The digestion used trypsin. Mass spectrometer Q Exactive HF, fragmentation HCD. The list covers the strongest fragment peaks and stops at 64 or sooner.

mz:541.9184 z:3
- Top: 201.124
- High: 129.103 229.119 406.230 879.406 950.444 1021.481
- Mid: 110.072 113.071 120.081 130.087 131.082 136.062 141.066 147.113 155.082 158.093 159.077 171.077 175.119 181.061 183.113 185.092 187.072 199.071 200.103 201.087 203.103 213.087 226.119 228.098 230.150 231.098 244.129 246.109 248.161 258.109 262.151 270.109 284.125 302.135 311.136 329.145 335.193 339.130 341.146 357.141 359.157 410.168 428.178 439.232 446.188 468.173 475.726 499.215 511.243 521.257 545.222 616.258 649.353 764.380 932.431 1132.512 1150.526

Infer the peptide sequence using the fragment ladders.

Precursor (3+) at m/z 541.9184: neutral mass 1622.733 Da.

y series (read from the C-terminus; start 19.018, water plus a proton):
y1 147.113: +128.095 = K
y2 248.161: +101.048 = T
y3 335.193: +87.032 = S
y4 406.230: +71.037 = A
y5 521.257: +115.027 = D
y6 649.353: +128.096 = K
y7 764.380: +115.027 = D
y8 879.406: +115.026 = D
y9 950.444: +71.038 = A
y10 1021.481: +71.037 = A
y11 1150.526: +129.045 = E
Between the last y ion and the whole peptide (MH+): 473.21 = residues left unassigned

So far the sequence reads <gap 473.21>EAADDKDASTK, with masses in place of the unread parts.

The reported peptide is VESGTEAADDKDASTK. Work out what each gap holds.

- VESGT: calculated 473.212, observed 473.21
The whole peptide comes to 1622.727 Da, against 1622.733 measured.

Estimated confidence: 99%
Peak assignments:
- 147.113: y1
- 248.161: y2
- 335.193: y3
- 406.230: y4
- 521.257: y5
- 649.353: y6
- 764.380: y7
- 879.406: y8
- 950.444: y9
- 475.726: y9++
- 1021.481: y10
- 511.243: y10++
- 1150.526: y11
- 229.119: b2
- 129.103: y1-H2O
- 130.087: y1-NH3
- 230.150: y2-H2O
- 932.431: y9-H2O
- 1132.512: y11-H2O
- 201.124: a2
- 131.082: int(GT-CO)
- 141.066: int(GT-H2O)
- 159.077: int(GT)
- 187.072: int(AD)
- 201.087: int(EA)
- 203.103: int(TE-CO)
- 213.087: int(TE-H2O)
- 228.098: int(SGT-H2O)
- 231.098: int(TE)
- 244.129: int(DK)
- 246.109: int(SGT)
- 258.109: int(AAD)
- 284.125: int(TEA-H2O)
- 302.135: int(TEA)
- 359.157: int(DDK)